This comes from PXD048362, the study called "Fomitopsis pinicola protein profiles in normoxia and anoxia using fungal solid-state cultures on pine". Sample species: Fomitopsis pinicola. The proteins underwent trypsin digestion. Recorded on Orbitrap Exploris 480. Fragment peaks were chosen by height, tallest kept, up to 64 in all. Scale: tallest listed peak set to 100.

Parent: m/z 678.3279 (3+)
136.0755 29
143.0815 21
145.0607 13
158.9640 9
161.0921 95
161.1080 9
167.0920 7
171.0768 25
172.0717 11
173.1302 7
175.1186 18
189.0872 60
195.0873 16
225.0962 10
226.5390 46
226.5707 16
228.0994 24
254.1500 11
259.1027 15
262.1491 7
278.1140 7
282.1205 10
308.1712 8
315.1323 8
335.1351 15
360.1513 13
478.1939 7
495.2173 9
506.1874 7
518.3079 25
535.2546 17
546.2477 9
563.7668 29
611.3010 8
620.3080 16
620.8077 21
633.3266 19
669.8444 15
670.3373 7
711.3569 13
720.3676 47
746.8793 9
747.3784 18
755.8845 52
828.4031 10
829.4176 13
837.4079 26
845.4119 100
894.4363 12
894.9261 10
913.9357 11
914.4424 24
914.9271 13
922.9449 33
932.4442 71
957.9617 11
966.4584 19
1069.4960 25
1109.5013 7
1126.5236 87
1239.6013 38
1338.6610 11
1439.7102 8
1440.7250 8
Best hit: TSGNYATVIGHSPDDNKTR
Match confidence: high
Elemental formula: C84H133N27O32; Monoisotopic mass: 2031.9610 Da; Mass error: +0.4 ppm; Share of listed intensity explained: 85%; Backbone bonds with an ion: 15 of 18; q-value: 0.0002; Neutral mass: 2031.962 Da
Labelled peaks: 175.1186 [y1]; 518.3079 [y4]; 633.3266 [y5]; 845.4119 [y7]; 932.4442 [y8]; 1069.4960 [y9]; 535.2546 [y9^2]; 1126.5236 [y10]; 563.7668 [y10^2]; 1239.6013 [y11]; 620.3080 [y11^2]; 1338.6610 [y12]; 669.8444 [y12^2]; 1439.7102 [y13]; 720.3676 [y13^2]; 755.8845 [y14^2]; 837.4079 [y15^2]; 894.4363 [y16^2]; 922.9449 [y17^2]; 966.4584 [y18^2]; 189.0872 [b2]; 360.1513 [b4]; 914.4424 [y8-H2O]; 1109.5013 [y10-NH3]; 611.3010 [y11-H2O^2]; 711.3569 [y13-H2O^2]; 746.8793 [y14-H2O^2]; 747.3784 [y14-NH3^2]; 828.4031 [y15-H2O^2]; 913.9357 [y17-H2O^2]; 957.9617 [y18-NH3^2]; 171.0768 [b2-H2O]; 228.0994 [b3-H2O]; 506.1874 [b5-NH3]; 161.0921 [a2]; 145.0607 [int. SG]; 167.0920 [int. GH-CO]; 172.0717 [int. GN]; 195.0873 [int. GH]; 225.0962 [int. HS]; 259.1027 [int. SGN]; 278.1140 [int. NY]; 282.1205 [int. GHS]; 308.1712 [int. IGH]; 335.1351 [int. GNY]; 136.0755 [immonium Y]; 620.8077 [y11^2 M+1]; 1440.7250 [y13 M+1]